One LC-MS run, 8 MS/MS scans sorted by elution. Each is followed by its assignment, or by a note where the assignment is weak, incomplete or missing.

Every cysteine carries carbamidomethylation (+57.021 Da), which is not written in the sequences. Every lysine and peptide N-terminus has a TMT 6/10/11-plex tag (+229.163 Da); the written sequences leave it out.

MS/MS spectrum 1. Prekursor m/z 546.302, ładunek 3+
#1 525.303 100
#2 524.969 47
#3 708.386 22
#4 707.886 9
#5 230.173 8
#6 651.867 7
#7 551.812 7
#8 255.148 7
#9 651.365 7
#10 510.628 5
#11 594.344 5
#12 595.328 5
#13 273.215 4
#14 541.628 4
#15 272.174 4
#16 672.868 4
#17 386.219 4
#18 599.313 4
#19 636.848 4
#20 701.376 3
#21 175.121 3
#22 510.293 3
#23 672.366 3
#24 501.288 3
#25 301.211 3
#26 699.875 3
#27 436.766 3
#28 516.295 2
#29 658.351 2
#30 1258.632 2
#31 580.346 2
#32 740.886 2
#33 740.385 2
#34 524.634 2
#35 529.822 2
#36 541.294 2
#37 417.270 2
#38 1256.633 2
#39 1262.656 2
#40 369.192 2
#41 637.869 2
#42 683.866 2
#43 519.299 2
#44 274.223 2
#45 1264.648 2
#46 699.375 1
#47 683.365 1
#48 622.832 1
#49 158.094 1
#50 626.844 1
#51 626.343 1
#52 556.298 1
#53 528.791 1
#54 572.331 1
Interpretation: AM[+15.9949]STEKENPR
Probability correct: 90%
Competing matches: none in contention
Modified residues: oxidation on M2
Explained intensity: 34%
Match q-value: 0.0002
Protein: 3-oxoacyl-[acyl-carrier-protein] synthase 2 (Dhaf_3814, B8FRS0)
Organism: Desulfitobacterium hafniense
Annotated peaks: y1 175.121 | y2 272.174 | y3 386.219 | y5²⁺ 436.766 | y6²⁺ 501.288 | y7²⁺ 551.812 | y8²⁺ 595.328 | b1 301.211 | b7²⁺ 626.343 | b8²⁺ 683.365 | y1-NH3 158.094 | y2-NH3 255.148 | y3-NH3 369.192 | b4-CH4SO 572.331 | b5-CH4SO 701.376 | a1 273.215 | parent-CH4SO³⁺ 524.969 | tag ion 230.173 | b7²⁺+i 626.844 | b8²⁺+i 683.866

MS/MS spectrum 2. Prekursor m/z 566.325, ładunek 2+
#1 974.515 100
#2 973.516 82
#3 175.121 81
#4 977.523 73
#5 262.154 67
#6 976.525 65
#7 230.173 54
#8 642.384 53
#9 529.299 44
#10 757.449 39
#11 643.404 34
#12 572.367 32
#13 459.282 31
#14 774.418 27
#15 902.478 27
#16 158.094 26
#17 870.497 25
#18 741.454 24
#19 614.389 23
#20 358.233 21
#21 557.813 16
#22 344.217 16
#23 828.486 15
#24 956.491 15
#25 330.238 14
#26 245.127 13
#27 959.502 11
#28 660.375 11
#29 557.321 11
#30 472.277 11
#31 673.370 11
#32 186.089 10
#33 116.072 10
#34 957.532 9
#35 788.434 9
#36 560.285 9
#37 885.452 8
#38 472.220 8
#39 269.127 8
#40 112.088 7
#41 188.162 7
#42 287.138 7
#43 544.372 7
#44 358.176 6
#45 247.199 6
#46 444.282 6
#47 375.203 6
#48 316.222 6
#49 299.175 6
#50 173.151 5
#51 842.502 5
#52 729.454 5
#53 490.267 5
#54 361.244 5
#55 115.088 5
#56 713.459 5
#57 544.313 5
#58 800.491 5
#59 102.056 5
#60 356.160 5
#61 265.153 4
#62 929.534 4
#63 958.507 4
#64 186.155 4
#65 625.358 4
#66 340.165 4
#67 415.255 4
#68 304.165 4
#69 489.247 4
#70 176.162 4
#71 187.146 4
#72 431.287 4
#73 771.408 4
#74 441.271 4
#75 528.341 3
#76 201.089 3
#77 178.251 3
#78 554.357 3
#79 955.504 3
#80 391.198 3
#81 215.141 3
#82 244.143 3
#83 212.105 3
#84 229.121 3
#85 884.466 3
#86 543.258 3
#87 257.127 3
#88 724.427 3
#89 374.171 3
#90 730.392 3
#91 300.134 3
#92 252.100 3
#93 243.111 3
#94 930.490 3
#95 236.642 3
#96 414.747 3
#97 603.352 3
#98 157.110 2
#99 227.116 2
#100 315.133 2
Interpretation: NQGIVESR
Probability correct: 98%
Competing matches: none in contention
Modified residues: only the fixed ones
Explained intensity: 41%
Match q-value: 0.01
Protein: Transcriptional regulator, ArsR family (Dhaf_1216, B8G158)
Organism: Desulfitobacterium hafniense
Annotated peaks: y1 175.121 | y2 262.154 | y3 391.198 | y4 490.267 | y5 603.352 | y6 660.375 | y7 788.434 | b1 344.217 | b2 472.277 | b3 529.299 | b4 642.384 | b5 741.454 | b6 870.497 | b7 957.532 | y1-H2O 157.110 | y1-NH3 158.094 | y2-H2O 244.143 | y2-NH3 245.127 | y3-NH3 374.171 | y7-NH3 771.408 | b4-NH3 625.358 | b5-NH3 724.427 | a1 316.222 | a2 444.282 | a4 614.389 | a5 713.459 | a6 842.502 | a7 929.534 | parent-H2O²⁺ 557.321 | parent-NH3²⁺ 557.813 | int QGI 299.175 | immonium E 102.056 | immonium R-NH3 112.088 | tag ion 230.173
Probable second peptide in the scan: QTLANAER (2+, m/z 566.32): y2 304.165 | y3 375.203 | b2 459.282 | y4 489.247 | y5 560.285 | b3 572.367 | b4 643.404 | y6 673.370 | b5 757.449 | y7 774.418 | b6 828.486

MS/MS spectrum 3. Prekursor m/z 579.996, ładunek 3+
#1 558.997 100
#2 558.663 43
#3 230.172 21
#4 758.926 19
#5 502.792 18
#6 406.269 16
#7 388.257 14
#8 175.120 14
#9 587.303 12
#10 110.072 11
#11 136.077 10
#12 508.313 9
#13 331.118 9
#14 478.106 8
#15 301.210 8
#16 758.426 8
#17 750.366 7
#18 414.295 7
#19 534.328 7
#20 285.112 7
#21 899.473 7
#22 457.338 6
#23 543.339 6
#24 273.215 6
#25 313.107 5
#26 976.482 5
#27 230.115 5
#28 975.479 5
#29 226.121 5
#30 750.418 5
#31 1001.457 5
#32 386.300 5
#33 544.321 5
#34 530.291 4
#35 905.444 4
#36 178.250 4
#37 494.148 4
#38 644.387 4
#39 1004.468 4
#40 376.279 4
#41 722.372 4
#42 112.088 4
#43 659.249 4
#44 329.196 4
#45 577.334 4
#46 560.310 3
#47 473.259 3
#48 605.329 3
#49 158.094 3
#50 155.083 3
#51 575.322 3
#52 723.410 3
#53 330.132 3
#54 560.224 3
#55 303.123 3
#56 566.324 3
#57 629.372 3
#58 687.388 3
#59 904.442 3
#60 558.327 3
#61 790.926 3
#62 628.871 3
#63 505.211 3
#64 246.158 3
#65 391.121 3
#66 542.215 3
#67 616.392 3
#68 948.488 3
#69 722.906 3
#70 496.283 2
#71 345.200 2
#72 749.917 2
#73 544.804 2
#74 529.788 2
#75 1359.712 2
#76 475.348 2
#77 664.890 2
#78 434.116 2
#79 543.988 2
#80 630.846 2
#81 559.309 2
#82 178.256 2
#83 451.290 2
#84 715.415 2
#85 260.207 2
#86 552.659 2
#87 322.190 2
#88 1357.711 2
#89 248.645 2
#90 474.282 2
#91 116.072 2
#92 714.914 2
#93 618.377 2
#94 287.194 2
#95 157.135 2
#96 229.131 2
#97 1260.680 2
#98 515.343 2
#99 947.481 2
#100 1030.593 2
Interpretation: AIETM[+15.9949]GDKATAR
Probability correct: 90%
Competing matches: none in contention
Modified residues: oxidation on M5
Explained intensity: 27%
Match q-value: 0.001
Protein: Biotin carboxylase (Dhaf_3507, B8FQ64)
Organism: Desulfitobacterium hafniense
Annotated peaks: y1 175.120 | y2 246.158 | y5²⁺ 388.257 | y7²⁺ 474.282 | b1 301.210 | b2 414.295 | b3 543.339 | b4 644.387 | y1-NH3 158.094 | y2-NH3 229.131 | y3-H2O 329.196 | y8-CH4SO 1030.593 | y10-CH4SO 1260.680 | b7-CH4SO 899.473 | b9-H2O²⁺ 687.388 | a1 273.215 | a2 386.300 | a3 515.343 | a4 616.392 | parent-CH4SO³⁺ 558.663 | immonium R-NH3 112.088 | tag ion 230.172

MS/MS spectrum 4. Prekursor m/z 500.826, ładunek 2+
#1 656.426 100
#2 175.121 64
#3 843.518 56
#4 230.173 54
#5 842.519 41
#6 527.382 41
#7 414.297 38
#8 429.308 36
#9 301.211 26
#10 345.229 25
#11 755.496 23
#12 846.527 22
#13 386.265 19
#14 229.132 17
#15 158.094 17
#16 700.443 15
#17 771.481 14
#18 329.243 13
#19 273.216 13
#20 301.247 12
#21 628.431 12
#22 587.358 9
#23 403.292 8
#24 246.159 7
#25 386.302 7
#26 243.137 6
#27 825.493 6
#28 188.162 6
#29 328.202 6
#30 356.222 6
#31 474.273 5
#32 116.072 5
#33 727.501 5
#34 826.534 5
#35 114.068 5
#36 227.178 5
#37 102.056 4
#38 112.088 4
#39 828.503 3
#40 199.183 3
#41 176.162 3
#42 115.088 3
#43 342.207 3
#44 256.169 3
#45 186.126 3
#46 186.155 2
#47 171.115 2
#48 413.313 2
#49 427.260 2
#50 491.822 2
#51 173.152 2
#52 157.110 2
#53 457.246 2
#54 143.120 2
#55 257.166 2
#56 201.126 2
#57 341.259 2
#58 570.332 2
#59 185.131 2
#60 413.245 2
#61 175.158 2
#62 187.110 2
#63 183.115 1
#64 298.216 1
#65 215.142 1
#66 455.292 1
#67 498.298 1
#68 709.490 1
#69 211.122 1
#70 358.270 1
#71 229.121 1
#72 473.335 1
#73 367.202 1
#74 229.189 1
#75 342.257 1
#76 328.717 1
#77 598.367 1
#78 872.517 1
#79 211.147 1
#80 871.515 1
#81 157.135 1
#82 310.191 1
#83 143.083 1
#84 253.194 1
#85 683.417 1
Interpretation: ALLEVAR
Probability correct: 99%
Competing matches: none in contention
Modified residues: only the fixed ones
Explained intensity: 64%
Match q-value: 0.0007
Protein: Threonylcarbamoyladenosine tRNA methylthiotransferase MtaB (Dhaf_4295, B8FUN0)
Organism: Desulfitobacterium hafniense
Annotated peaks: y1 175.121 | y2 246.159 | y3 345.229 | y4 474.273 | y5 587.358 | y6 700.443 | b1 301.211 | b2 414.297 | b3 527.382 | b4 656.426 | b5 755.496 | b6 826.534 | y1-H2O 157.110 | y1-NH3 158.094 | y2-NH3 229.132 | y3-NH3 328.202 | y4-NH3 457.246 | y5-NH3 570.332 | y6-NH3 683.417 | a1 273.216 | a2 386.302 | a4 628.431 | a5 727.501 | parent-H2O²⁺ 491.822 | int VA-CO 143.120 | int VA 171.115 | int LL-CO 199.183 | int EV-CO 201.126 | int LE-CO 215.142 | int LL 227.178 | int EV 229.121 | int LE 243.137 | int LEV 342.207 | int LLE 356.222 | int LEVA 413.245 | int LLEV 455.292 | immonium E 102.056 | immonium R-NH3 112.088 | tag ion 230.173

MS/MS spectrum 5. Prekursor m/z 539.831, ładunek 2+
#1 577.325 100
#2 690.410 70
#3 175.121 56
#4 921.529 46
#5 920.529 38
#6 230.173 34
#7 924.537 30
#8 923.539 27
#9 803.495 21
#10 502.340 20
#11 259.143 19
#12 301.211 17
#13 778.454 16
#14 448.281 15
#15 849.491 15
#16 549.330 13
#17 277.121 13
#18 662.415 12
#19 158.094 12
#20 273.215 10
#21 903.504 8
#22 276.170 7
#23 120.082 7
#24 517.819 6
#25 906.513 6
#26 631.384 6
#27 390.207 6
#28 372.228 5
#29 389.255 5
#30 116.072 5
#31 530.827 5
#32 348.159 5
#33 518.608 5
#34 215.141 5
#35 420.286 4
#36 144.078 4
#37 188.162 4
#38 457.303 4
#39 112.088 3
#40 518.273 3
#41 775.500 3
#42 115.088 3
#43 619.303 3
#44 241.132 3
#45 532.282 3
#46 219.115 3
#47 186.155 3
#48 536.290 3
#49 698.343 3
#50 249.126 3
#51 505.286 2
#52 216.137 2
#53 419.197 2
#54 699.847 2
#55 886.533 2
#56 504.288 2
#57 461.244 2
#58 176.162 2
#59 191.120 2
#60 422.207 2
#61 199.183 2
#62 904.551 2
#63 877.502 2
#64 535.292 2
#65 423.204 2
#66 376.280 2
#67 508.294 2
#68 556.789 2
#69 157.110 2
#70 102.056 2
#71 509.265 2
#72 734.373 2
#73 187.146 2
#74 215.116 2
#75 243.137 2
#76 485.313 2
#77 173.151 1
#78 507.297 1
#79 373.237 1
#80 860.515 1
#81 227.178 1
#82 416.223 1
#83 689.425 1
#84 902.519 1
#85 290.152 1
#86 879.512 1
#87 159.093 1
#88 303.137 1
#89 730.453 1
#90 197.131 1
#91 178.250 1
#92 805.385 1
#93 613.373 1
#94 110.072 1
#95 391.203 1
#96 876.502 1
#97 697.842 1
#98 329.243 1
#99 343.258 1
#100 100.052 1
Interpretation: AFEIITR
Probability correct: 99%
Competing matches: none in contention
Modified residues: only the fixed ones
Explained intensity: 64%
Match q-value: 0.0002
Protein: Flagellar motor switch protein FliG (Dhaf_4149, B8FTR5)
Organism: Desulfitobacterium hafniense
Annotated peaks: y1 175.121 | y2 276.170 | y3 389.255 | y4 502.340 | y5 631.384 | y6 778.454 | b1 301.211 | b2 448.281 | b3 577.325 | b4 690.410 | b5 803.495 | b6 904.551 | y1-H2O 157.110 | y1-NH3 158.094 | y2-NH3 259.143 | y3-NH3 372.228 | y4-NH3 485.313 | y5-H2O 613.373 | b6-H2O 886.533 | a1 273.215 | a2 420.286 | a3 549.330 | a4 662.415 | a5 775.500 | parent-H2O²⁺ 530.827 | int IT-CO 187.146 | int IT-H2O 197.131 | int II-CO 199.183 | int IT 215.141 | int II 227.178 | int EI 243.137 | int FE-CO 249.126 | int FE 277.121 | int FEI 390.207 | immonium E 102.056 | immonium R-NH3 112.088 | immonium F 120.082 | tag ion 230.173

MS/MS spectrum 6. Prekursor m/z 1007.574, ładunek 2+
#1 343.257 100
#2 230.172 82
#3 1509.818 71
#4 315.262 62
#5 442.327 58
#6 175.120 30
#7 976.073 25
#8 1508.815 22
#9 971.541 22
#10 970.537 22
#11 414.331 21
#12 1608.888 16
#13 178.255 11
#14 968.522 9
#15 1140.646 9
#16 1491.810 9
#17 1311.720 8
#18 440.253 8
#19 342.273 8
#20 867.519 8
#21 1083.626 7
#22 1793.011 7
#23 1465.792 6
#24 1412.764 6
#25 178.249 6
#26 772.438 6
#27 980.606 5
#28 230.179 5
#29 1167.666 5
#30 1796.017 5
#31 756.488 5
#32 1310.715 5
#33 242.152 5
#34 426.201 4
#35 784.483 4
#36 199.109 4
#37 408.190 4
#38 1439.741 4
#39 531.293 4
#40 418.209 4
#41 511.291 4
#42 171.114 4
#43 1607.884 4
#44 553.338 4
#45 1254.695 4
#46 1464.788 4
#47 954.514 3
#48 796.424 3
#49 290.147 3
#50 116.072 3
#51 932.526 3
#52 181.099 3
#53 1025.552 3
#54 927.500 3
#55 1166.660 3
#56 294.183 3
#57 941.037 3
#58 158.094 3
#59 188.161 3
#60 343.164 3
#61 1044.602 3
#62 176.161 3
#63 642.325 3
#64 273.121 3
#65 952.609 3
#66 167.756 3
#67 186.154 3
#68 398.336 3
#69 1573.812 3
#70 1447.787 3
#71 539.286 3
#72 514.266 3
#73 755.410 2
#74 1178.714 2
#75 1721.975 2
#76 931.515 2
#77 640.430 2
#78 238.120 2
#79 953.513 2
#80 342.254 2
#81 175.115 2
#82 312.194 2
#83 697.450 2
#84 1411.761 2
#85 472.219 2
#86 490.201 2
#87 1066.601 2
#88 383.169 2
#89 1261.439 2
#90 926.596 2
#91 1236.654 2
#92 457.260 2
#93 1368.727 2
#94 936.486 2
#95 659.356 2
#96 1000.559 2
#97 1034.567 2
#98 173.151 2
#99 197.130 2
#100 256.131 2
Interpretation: LVPTGSM[+15.9949]LPTIQLQDR
Probability correct: 50%
Competing matches: IVPTGSM[+15.9949]LPTIQLQDR (50%)
The sequence fits with Ile and with Leu.
Annotated peaks, taking the likeliest candidate: y1 175.120 | y2 290.147 | y3 418.209 | y4 531.293 | y5 659.356 | y6 772.438 | y8 970.537 | y9 1083.626 | b1 343.257 | b2 442.327 | b4 640.430 | b5 697.450 | b6 784.483 | b7 931.515 | b8 1044.602 | y1-NH3 158.094 | y2-NH3 273.121 | y4-NH3 514.266 | y5-NH3 642.325 | y6-NH3 755.410 | y8-NH3 953.513 | y9-NH3 1066.601 | y10-CH4SO 1166.660 | y12-CH4SO 1310.715 | y13-CH4SO 1411.761 | y14-CH4SO 1508.815 | y15-CH4SO 1607.884 | b7-CH4SO 867.519 | b8-CH4SO 980.606 | b10-CH4SO 1178.714 | a1 315.262 | a2 414.331 | a6 756.488 | int PT-CO 171.114 | int PT-H2O 181.099 | int VP 197.130 | int PT 199.109 | int PTG-H2O 238.120 | int IQ 242.152 | int PTG 256.131 | int LPT-H2O 294.183 | int LPT 312.194 | int PTGS 343.164 | int PTIQ 440.253 | int PTGSM[+15.9949] 490.201 | int PTIQL 553.338 | tag ion 230.172 | y8+i 971.541

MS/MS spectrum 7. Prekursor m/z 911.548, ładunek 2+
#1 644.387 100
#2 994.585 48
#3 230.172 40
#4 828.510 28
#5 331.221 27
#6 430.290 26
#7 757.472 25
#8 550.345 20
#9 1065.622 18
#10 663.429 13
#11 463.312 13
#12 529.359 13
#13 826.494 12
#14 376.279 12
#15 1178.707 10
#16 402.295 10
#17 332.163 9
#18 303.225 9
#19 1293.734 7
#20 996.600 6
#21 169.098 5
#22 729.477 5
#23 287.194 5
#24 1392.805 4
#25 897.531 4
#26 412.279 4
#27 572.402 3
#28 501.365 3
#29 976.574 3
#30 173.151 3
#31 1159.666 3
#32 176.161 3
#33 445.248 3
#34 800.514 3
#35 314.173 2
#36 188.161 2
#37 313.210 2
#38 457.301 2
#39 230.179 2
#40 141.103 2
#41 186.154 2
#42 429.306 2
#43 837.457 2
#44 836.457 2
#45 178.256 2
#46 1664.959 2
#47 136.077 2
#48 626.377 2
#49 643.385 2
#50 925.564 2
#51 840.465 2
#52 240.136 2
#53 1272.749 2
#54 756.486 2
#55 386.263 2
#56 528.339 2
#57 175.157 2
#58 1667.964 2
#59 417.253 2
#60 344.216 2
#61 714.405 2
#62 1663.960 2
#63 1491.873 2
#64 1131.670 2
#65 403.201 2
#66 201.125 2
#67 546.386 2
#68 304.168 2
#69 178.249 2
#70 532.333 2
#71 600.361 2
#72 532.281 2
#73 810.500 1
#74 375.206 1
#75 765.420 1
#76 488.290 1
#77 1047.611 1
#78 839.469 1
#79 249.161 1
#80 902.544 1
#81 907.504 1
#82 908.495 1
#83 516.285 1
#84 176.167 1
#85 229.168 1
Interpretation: TVVDIAPAYLSSK
Probability correct: 99%
Competing matches: none in contention
Modified residues: only the fixed ones
Explained intensity: 87%
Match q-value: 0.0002
Protein: Meso-diaminopimelate D-dehydrogenase (Dhaf_0187, B8FZH2)
Organism: Desulfitobacterium hafniense
Annotated peaks: y1 376.279 | y2 463.312 | y3 550.345 | y4 663.429 | y5 826.494 | y6 897.531 | y7 994.585 | y8 1065.622 | y9 1178.707 | y10 1293.734 | y11 1392.805 | y12 1491.873 | b1 331.221 | b2 430.290 | b3 529.359 | b4 644.387 | b5 757.472 | b6 828.510 | b7 925.564 | b8 996.600 | b9 1159.666 | b10 1272.749 | y3-H2O 532.333 | y7-H2O 976.574 | y8-H2O 1047.611 | b2-H2O 412.279 | b4-H2O 626.377 | b6-H2O 810.500 | a1 303.225 | a2 402.295 | a3 501.365 | a5 729.477 | a6 800.514 | a9 1131.670 | parent-H2O²⁺ 902.544 | int AP-CO 141.103 | int AP 169.098 | int LS 201.125 | int APA 240.136 | int VVD 314.173 | int PAY 332.163 | int APAY 403.201 | int PAYL 445.248 | int PAYLS 532.281 | immonium Y 136.077 | tag ion 230.172

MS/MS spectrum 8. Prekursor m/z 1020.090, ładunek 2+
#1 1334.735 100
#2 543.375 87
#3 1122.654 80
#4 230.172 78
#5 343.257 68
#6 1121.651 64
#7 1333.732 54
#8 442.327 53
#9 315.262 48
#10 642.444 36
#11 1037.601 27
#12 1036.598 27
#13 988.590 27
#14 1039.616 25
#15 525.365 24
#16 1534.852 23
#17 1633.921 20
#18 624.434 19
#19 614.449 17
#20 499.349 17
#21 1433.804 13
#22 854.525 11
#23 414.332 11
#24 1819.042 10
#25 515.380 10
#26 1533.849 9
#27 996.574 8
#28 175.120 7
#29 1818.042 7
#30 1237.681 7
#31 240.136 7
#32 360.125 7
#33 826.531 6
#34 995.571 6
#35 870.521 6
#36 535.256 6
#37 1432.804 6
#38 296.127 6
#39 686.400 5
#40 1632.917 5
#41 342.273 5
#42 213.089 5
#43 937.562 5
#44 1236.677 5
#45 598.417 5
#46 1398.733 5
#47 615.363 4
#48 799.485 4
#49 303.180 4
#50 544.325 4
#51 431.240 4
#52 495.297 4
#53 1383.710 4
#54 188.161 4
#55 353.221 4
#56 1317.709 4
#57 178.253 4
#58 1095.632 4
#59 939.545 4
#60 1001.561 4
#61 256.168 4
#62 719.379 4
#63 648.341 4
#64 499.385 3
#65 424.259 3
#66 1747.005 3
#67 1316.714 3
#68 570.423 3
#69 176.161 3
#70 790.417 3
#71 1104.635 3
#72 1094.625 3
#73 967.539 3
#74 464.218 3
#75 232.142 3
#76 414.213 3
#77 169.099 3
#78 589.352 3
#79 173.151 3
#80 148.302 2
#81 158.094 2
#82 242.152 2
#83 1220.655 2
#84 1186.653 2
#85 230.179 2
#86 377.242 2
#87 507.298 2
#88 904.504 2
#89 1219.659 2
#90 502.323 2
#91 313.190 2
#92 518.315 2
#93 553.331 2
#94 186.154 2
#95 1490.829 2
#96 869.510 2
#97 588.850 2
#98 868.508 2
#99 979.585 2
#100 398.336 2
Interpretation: IVTVPDM[+15.9949]PAALAALQAGR
Probability correct: 99%
Competing matches: none in contention
Modified residues: oxidation on M7
Explained intensity: 64%
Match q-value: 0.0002
Protein: Ectoine/hydroxyectoine ABC transporter solute-binding protein (Dhaf_0746, B8FW24)
Organism: Desulfitobacterium hafniense
Annotated peaks: y1 175.120 | y2 232.142 | y3 303.180 | y4 431.240 | y5 544.325 | y6 615.363 | y7 686.400 | y8 799.485 | y9 870.521 | b1 343.257 | b2 442.327 | b3 543.375 | b4 642.444 | b6 854.525 | b7 1001.561 | y1-NH3 158.094 | y4-NH3 414.213 | y12-CH4SO 1121.651 | y13-CH4SO 1236.677 | y14-CH4SO 1333.732 | y15-CH4SO 1432.804 | y16-CH4SO 1533.849 | y16-H2O²⁺ 790.417 | y17-CH4SO 1632.917 | b3-H2O 525.365 | b4-H2O 624.434 | b7-CH4SO 937.562 | a1 315.262 | a2 414.332 | a3 515.380 | a4 614.449 | a6 826.531 | int PAA 240.136 | int AAL 256.168 | int ALQ 313.190 | int PAAL 353.221 | int PDM[+15.9949] 360.125 | int PAALA 424.259 | int PAALAA 495.297 | tag ion 230.172 | y12-CH4SO+i 1122.654 | y13-CH4SO+i 1237.681

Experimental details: Species: Desulfitobacterium hafniense DCB-2. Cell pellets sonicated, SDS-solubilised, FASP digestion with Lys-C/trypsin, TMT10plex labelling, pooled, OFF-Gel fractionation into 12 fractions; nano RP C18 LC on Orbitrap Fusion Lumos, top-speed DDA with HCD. Sample conditions: strain: DCB-2; material: cells; extract: OFF-Gel peptide fraction; fraction: 07. The peptides come from proteins digested with trypsin. Measured on Orbitrap Fusion Lumos (HCD).